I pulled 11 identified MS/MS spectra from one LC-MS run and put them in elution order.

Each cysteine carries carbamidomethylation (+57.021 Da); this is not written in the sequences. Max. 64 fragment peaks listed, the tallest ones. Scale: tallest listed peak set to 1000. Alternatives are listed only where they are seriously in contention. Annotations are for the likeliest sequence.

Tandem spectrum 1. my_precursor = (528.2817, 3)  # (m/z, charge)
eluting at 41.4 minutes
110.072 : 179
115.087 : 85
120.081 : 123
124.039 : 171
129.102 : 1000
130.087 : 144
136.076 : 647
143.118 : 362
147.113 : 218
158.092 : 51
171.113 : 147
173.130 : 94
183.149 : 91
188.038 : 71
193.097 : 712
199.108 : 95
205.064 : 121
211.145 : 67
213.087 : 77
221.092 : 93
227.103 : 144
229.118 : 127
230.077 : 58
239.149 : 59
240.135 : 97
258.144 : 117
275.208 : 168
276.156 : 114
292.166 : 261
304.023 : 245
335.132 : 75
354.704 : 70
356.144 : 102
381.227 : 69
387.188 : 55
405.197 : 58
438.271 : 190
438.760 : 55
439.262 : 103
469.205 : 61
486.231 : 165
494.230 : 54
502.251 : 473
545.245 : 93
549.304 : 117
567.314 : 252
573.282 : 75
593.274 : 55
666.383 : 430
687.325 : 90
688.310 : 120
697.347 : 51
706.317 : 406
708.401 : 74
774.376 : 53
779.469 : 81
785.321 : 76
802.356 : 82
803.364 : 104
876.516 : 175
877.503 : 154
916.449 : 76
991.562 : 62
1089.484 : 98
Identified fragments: 147.113 y1 | 275.208 y2 | 438.271 y3 | 567.314 y4 | 666.383 y5 | 779.469 y6 | 876.516 y7 | 438.760 y7²⁺ | 221.092 b2 | 335.132 b3 | 706.317 b6 | 803.364 b7 | 916.449 b8 | 129.102 y1-H2O | 130.087 y1-NH3 | 549.304 y4-H2O | 381.227 y6-H2O²⁺ | 573.282 b5-H2O | 688.310 b6-H2O | 193.097 a2 | 183.149 internal PL-CO | 211.145 internal PL | 213.087 internal DP | 229.118 internal VE | 292.166 internal YK | 486.231 internal NQKD | 136.076 imm(Y) | 439.262 y7²⁺ iso1
Best match: GYNQKDPLVEYKK selected as M+1
Confidence in the match: very high

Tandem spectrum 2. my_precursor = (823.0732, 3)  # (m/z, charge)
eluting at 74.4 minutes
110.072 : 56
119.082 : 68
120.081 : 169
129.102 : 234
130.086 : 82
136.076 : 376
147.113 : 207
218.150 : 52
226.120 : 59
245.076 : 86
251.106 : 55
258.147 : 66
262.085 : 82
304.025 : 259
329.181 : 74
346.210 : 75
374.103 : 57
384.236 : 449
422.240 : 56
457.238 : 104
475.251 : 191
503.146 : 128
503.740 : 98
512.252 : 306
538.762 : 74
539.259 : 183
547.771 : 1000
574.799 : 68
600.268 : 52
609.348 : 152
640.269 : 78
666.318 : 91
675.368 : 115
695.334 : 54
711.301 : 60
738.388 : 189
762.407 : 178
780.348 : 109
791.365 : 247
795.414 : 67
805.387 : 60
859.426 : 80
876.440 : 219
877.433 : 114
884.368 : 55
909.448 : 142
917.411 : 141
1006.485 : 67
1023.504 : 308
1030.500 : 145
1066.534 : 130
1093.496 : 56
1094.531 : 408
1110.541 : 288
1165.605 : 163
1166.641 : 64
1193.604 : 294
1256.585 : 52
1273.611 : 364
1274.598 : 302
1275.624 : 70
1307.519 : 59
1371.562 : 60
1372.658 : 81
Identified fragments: 147.113 y1 | 218.150 y2 | 346.210 y3 | 475.251 y4 | 675.368 y6 | 762.407 y7 | 876.440 y8 | 1110.541 y10 | 1273.611 y11 | 1372.658 y12 | 384.236 b3 | 609.348 b5 | 738.388 b6 | 795.414 b7 | 909.448 b8 | 1023.504 b9 | 512.252 b9²⁺ | 1094.531 b10 | 547.771 b10²⁺ | 1193.604 b11 | 129.102 y1-H2O | 130.086 y1-NH3 | 329.181 y3-NH3 | 457.238 y4-H2O | 859.426 y8-NH3 | 1256.585 y11-NH3 | 1006.485 b9-NH3 | 503.740 b9-NH3²⁺ | 538.762 b10-H2O²⁺ | 539.259 b10-NH3²⁺ | 1066.534 a10 | 1165.605 a11 | 226.120 internal PQ | 640.269 internal PQEGNN | 120.081 imm(F) | 136.076 imm(Y)
Best match: RINPQEGNNAVYSFNSSIEQAK selected as M+1
Confidence in the match: very high

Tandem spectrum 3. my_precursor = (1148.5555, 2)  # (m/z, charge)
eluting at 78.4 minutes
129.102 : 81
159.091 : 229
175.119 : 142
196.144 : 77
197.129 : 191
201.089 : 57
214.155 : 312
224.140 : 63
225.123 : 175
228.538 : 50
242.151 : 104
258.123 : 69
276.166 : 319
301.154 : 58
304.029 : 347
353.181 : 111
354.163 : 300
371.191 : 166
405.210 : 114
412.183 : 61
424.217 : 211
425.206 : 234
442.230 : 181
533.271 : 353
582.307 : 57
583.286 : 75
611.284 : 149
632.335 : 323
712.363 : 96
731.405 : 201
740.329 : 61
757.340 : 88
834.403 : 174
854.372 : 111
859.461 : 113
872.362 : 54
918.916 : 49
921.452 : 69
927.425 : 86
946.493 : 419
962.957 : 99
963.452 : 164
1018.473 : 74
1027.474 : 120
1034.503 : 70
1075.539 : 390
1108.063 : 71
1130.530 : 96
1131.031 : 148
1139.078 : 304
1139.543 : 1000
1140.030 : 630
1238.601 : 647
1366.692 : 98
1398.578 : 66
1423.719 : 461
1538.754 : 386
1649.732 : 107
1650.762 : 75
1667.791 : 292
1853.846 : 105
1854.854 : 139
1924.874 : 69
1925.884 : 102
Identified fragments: 175.119 y1 | 276.166 y2 | 405.210 y3 | 533.271 y4 | 632.335 y5 | 731.405 y6 | 859.461 y7 | 946.493 y8 | 1075.539 y9 | 1238.601 y10 | 1366.692 y11 | 1423.719 y12 | 712.363 y12²⁺ | 1538.754 y13 | 1667.791 y14 | 834.403 y14²⁺ | 1853.846 y15 | 927.425 y15²⁺ | 1924.874 y16 | 962.957 y16²⁺ | 1027.474 y17²⁺ | 242.151 b2 | 371.191 b3 | 442.230 b4 | 757.340 b6 | 1650.762 y14-NH3 | 918.916 y15-NH3²⁺ | 1018.473 y17-H2O²⁺ | 224.140 b2-H2O | 225.123 b2-NH3 | 353.181 b3-H2O | 354.163 b3-NH3 | 424.217 b4-H2O | 425.206 b4-NH3 | 611.284 b5-NH3 | 740.329 b6-NH3 | 854.372 b7-H2O | 214.155 a2 | 1139.543 precursor-NH3²⁺ | 201.089 internal EA | 258.123 internal AW | 159.091 imm(W) | 963.452 y16²⁺ iso1 | 1854.854 y15 iso1 | 1925.884 y16 iso1
Best match: QIEAWEDGKYESQVVQETR selected as M+1
Confidence in the match: very high

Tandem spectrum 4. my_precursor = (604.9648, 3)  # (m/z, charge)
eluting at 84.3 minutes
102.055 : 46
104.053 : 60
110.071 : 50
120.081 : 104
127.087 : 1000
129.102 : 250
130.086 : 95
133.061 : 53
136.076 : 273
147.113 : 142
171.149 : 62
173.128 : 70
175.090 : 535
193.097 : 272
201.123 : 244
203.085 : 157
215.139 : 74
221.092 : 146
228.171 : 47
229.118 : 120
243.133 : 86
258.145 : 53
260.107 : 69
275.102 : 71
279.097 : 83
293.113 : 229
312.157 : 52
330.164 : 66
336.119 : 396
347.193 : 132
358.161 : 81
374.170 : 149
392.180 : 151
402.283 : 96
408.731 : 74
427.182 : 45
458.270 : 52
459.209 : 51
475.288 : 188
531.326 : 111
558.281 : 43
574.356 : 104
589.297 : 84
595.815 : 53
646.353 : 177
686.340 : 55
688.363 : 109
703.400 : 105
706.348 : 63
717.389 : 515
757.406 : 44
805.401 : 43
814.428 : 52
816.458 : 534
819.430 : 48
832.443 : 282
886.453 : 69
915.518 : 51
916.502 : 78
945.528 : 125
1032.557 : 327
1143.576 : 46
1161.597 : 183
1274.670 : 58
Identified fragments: 147.113 y1 | 347.193 y3 | 475.288 y4 | 574.356 y5 | 703.400 y6 | 832.443 y7 | 945.528 y8 | 1032.557 y9 | 1161.597 y10 | 805.401 y14²⁺ | 203.085 b2 | 260.107 b3 | 129.102 y1-H2O | 130.086 y1-NH3 | 258.145 y2-H2O | 330.164 y3-NH3 | 814.428 y7-H2O | 175.090 a2 | 336.119 internal GYD | 358.161 internal DLE | 392.180 internal YDL | 459.209 internal ESIE | 102.055 imm(E) | 104.053 imm(M) | 136.076 imm(Y)
Best match: AMGYDLESIEEVKAEK selected as M+1
Confidence in the match: very high

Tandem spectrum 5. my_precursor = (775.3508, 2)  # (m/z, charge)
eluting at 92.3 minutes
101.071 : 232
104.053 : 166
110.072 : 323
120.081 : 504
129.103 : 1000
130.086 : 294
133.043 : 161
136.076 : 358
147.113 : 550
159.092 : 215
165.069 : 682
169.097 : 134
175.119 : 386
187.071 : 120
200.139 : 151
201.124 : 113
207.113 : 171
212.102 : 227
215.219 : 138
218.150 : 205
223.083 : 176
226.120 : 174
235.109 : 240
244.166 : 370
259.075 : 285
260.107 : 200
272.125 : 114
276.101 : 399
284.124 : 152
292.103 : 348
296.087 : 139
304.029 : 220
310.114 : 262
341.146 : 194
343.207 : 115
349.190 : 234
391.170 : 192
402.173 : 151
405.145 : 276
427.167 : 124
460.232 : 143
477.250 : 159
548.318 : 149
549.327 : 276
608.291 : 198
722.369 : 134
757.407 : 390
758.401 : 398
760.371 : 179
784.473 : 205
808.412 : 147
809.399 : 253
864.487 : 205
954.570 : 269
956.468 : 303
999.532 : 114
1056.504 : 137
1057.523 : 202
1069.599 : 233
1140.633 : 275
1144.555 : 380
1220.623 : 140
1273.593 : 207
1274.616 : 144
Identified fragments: 147.113 y1 | 218.150 y2 | 349.190 y3 | 477.250 y4 | 608.291 y5 | 808.412 y7 | 276.101 b2 | 405.145 b3 | 129.103 y1-H2O | 130.086 y1-NH3 | 200.139 y2-H2O | 201.124 y2-NH3 | 212.102 b2-CH4SO | 259.075 b2-NH3 | 341.146 b3-CH4SO | 101.071 imm(Q) | 104.053 imm(M) | 120.081 imm(F)
Best match: M[Oxidation]QESTFSLMQMAK selected as M+2
Confidence in the match: high

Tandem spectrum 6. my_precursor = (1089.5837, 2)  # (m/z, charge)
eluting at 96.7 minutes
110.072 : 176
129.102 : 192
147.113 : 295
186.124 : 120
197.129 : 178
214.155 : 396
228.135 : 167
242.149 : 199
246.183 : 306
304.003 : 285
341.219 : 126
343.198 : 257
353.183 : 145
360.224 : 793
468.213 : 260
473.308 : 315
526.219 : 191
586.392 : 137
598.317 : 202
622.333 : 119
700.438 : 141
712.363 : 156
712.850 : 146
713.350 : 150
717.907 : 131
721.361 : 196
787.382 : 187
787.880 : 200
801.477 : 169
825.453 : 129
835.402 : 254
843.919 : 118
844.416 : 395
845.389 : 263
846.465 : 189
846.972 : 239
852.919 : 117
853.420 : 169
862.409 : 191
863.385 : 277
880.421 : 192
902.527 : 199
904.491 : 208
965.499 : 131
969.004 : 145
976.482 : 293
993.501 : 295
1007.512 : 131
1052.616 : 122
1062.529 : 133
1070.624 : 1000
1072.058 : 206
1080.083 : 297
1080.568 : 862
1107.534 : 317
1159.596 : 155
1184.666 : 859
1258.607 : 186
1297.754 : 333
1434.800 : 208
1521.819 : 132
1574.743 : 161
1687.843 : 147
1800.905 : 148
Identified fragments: 147.113 y1 | 246.183 y2 | 360.224 y3 | 473.308 y4 | 586.392 y5 | 700.438 y6 | 801.477 y7 | 902.527 y8 | 1070.624 y10 | 1184.666 y11 | 1297.754 y12 | 1434.800 y13 | 717.907 y13²⁺ | 1521.819 y14 | 846.465 y16²⁺ | 242.149 b2 | 880.421 b8 | 993.501 b9 | 1107.534 b10 | 852.919 b16²⁺ | 129.102 y1-H2O | 1052.616 y10-H2O | 353.183 b3-H2O | 468.213 b4-H2O | 526.219 b5-NH3 | 862.409 b8-H2O | 863.385 b8-NH3 | 976.482 b9-NH3 | 1258.607 b12-NH3 | 1574.743 b15-NH3 | 787.382 b15-H2O²⁺ | 787.880 b15-NH3²⁺ | 1687.843 b16-NH3 | 843.919 b16-H2O²⁺ | 844.416 b16-NH3²⁺ | 1800.905 b17-NH3 | 1007.512 b19-NH3²⁺ | 214.155 a2 | 343.198 a3 | 965.499 a9 | 1080.083 precursor-H2O²⁺ | 1080.568 precursor-NH3²⁺ | 228.135 internal IN | 341.219 internal NLI | 598.317 internal PATTNL | 110.072 imm(H) | 846.972 y16²⁺ iso1 | 853.420 b16²⁺ iso1
Best match: QIEN[Deamidated]GLSHINPATTNLINVK selected as M+1
Confidence in the match: high

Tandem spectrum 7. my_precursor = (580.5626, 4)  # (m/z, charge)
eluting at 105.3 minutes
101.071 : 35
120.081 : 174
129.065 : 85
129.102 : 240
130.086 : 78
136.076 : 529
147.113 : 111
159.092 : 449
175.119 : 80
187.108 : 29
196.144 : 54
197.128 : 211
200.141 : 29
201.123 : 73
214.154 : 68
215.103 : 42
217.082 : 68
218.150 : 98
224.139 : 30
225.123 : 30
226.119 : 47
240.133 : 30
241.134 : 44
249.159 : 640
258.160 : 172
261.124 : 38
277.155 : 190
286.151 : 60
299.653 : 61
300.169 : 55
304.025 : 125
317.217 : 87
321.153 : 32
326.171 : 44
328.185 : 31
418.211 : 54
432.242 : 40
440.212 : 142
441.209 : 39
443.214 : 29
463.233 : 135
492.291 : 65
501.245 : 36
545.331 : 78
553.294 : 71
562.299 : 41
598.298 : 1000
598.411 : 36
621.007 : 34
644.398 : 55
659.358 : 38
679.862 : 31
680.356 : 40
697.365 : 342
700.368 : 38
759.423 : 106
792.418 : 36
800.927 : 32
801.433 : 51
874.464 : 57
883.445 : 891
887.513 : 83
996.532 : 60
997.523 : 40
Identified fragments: 147.113 y1 | 218.150 y2 | 317.217 y3 | 432.242 y4 | 545.331 y5 | 644.398 y6 | 759.423 y7 | 887.513 y8 | 679.862 y12²⁺ | 800.927 y14²⁺ | 874.464 y15²⁺ | 621.007 y16³⁺ | 659.358 y17³⁺ | 129.102 y1-H2O | 130.086 y1-NH3 | 200.141 y2-H2O | 201.123 y2-NH3 | 792.418 y14-NH3²⁺ | 224.139 b2-H2O | 225.123 b2-NH3 | 326.171 b3-NH3 | 440.212 b4-H2O | 553.294 b5-H2O | 700.368 b6-H2O | 101.071 a1 | 214.154 a2 | 328.185 internal DVL | 443.214 internal DVLD | 120.081 imm(F) | 801.433 y14²⁺ iso1
Best match: QITDLFNKDEVQKDVLDVAK selected as M+1
Confidence in the match: very high

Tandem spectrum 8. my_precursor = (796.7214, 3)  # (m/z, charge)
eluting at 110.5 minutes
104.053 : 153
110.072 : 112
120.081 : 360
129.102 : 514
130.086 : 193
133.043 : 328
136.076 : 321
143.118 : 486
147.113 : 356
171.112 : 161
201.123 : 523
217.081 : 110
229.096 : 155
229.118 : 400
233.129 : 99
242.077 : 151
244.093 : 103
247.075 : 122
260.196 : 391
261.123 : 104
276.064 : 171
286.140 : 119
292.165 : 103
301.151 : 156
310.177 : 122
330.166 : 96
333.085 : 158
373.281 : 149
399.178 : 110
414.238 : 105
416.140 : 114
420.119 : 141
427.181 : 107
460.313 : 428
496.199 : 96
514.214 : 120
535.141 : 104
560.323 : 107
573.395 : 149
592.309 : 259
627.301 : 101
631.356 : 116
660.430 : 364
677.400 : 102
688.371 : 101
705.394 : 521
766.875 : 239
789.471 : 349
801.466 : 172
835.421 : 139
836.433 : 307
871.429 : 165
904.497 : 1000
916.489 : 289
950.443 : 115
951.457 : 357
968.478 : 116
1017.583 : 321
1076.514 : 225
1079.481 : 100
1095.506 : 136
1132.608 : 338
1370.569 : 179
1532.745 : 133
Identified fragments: 147.113 y1 | 260.196 y2 | 373.281 y3 | 460.313 y4 | 573.395 y5 | 660.430 y6 | 789.471 y7 | 904.497 y8 | 1017.583 y9 | 1132.608 y10 | 292.165 b2 | 592.309 b5 | 705.394 b6 | 836.433 b7 | 951.457 b8 | 1095.506 b10 | 1370.569 b12 | 129.102 y1-H2O | 130.086 y1-NH3 | 688.371 b6-NH3 | 677.400 a6 | 201.123 internal SL | 217.081 internal ES | 229.118 internal DL | 247.075 internal MD | 276.064 internal CD | 301.151 internal TQA | 330.166 internal ESL | 333.085 internal GCD | 414.238 internal TQAL | 420.119 internal DSGC | 104.053 imm(M) | 133.043 imm(C(cam)) | 136.076 imm(Y)
Best match: KYTQALMDSGCDLDESLSILK selected as M+1
Confidence in the match: very high

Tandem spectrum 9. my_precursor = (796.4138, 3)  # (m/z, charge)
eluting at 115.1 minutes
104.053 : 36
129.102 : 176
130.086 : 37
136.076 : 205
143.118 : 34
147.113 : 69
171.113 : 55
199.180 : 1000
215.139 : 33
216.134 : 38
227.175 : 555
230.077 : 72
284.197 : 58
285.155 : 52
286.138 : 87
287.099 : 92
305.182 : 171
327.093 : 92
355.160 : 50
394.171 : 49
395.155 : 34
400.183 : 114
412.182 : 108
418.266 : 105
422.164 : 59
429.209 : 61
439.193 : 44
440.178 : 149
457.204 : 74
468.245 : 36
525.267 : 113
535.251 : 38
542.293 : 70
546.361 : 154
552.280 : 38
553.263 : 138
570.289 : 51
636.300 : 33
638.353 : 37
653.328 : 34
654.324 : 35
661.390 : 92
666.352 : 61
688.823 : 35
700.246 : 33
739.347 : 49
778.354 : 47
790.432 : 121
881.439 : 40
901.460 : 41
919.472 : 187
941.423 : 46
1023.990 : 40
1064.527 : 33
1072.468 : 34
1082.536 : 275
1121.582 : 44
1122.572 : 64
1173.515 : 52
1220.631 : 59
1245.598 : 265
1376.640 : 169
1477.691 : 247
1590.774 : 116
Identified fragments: 147.113 y1 | 305.182 y3 | 418.266 y4 | 546.361 y5 | 661.390 y6 | 790.432 y7 | 919.472 y8 | 1082.536 y9 | 1245.598 y10 | 1376.640 y11 | 688.823 y11²⁺ | 1477.691 y12 | 739.347 y12²⁺ | 1590.774 y13 | 1023.990 y18²⁺ | 227.175 b2 | 129.102 y1-H2O | 130.086 y1-NH3 | 901.460 y8-H2O | 1064.527 y9-H2O | 666.352 b7-NH3 | 199.180 a2 | 143.118 internal LG-CO | 171.113 internal LG | 215.139 internal LT | 230.077 internal ND | 284.197 internal LLG | 285.155 internal LGN | 286.138 internal DGL | 287.099 internal GND | 400.183 internal LGND | 104.053 imm(M) | 136.076 imm(Y)
Best match: LLLGNDGLLTMYYEEDKIGTK selected as M+1
Confidence in the match: very high

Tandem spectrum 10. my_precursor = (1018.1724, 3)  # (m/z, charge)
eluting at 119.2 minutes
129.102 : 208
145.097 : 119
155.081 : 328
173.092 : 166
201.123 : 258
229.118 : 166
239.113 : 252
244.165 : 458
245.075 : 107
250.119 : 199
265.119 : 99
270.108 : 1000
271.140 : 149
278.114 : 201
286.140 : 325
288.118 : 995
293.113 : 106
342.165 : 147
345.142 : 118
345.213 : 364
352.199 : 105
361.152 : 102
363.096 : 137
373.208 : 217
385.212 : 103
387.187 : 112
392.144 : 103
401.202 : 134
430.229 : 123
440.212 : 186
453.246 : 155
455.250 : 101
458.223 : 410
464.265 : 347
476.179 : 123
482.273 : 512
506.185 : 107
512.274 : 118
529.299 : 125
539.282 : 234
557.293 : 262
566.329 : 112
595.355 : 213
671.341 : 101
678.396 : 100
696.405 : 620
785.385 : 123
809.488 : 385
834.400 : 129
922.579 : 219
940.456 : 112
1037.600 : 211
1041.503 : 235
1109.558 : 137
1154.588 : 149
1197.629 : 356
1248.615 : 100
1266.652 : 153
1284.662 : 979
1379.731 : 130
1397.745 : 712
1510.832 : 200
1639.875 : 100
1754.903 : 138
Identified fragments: 244.165 y2 | 345.213 y3 | 482.273 y4 | 595.355 y5 | 696.405 y6 | 809.488 y7 | 922.579 y8 | 1037.600 y9 | 1197.629 y10 | 1284.662 y11 | 1397.745 y12 | 1510.832 y13 | 1639.875 y14 | 1754.903 y15 | 1109.558 y19²⁺ | 173.092 b2 | 288.118 b3 | 401.202 b4 | 458.223 b5 | 557.293 b6 | 671.341 b7 | 834.400 b8 | 129.102 y1-H2O | 464.265 y4-H2O | 678.396 y6-H2O | 1266.652 y11-H2O | 1379.731 y12-H2O | 155.081 b2-H2O | 270.108 b3-H2O | 440.212 b5-H2O | 539.282 b6-H2O | 145.097 a2 | 373.208 a4 | 430.229 a5 | 529.299 a6 | 201.123 internal LS | 229.118 internal DL | 239.113 internal HT | 245.075 internal DE | 250.119 internal NY-CO | 265.119 internal YT | 271.140 internal GVN | 278.114 internal NY | 286.140 internal DLG | 352.199 internal TIH | 361.152 internal LSC | 363.096 internal SCD | 387.187 internal TDLG | 392.144 internal FDE | 453.246 internal TIHT | 476.179 internal LSCD | 506.185 internal NFDE
Best match: ATDLGVNYTTNFDEILSCDIITIHTPK selected as M+1
Confidence in the match: very high

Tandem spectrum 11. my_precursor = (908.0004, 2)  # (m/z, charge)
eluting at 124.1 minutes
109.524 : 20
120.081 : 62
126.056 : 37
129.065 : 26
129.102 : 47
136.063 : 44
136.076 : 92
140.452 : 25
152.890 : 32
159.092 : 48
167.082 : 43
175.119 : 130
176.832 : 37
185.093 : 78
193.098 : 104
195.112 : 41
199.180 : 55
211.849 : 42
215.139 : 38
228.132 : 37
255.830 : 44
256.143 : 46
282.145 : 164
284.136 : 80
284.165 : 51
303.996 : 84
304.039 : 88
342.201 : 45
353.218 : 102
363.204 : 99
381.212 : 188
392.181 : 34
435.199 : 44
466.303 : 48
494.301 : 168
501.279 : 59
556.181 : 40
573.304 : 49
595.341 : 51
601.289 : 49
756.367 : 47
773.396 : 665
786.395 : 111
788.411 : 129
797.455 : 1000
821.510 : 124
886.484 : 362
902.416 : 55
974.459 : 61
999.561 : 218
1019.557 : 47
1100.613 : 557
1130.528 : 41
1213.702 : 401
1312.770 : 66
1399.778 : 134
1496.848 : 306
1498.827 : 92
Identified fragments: 175.119 y1 | 435.199 y3 | 773.396 y6 | 886.484 y7 | 999.561 y8 | 1100.613 y9 | 1213.702 y10 | 1312.770 y11 | 1399.778 y12 | 1496.848 y13 | 797.455 y14²⁺ | 601.289 b6 | 756.367 y6-NH3 | 193.098 a2 | 573.304 a6 | 167.082 internal PS-H2O | 185.093 internal PS | 195.112 internal PP | 215.139 internal LT | 282.145 internal PPS | 381.212 internal PPSV | 595.341 internal PPSVLT | 136.076 imm(Y)
Best match: GYPPSVLTLLPQLMER selected as M+1
Confidence in the match: very high

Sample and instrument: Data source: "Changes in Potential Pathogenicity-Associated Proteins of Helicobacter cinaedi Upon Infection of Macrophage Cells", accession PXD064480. The sample is from Helicobacter cinaedi CCUG 18818 = ATCC BAA-847. Bacterial cells lysed in SDS/urea, reduced with DTT, alkylated with iodoacetamide, trypsin digested, StageTip desalted; nanoLC on 50 cm C18 column, Q Exactive HF-X DDA top-15 HCD; Mascot and X! Tandem search. Sample details: strain: ATCC BAA-847. Proteins were cut into peptides with trypsin.